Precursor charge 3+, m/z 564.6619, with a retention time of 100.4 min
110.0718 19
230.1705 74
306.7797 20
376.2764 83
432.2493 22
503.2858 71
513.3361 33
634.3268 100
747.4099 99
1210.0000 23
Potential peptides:
- (tmt)-AMAMLIATFHK(tmt) (99%)
Monoisotopic mass: 1690.9668 Da
Error: -1.7 ppm
Bond coverage: 6 of 10
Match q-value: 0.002
Peak assignments:
634.33,b4
747.41,b5
376.28,y1
230.17,intact tag
503.29,b3
513.34,y2
432.25,b2
110.07,immonium H

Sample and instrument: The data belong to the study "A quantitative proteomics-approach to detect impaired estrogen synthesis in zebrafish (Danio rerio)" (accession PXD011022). The sample material stems from Danio rerio. Conditions of this sample: material: testis; time: 21 days exposure. Digestion protease: trypsin. Acquisition was done on Q Exactive.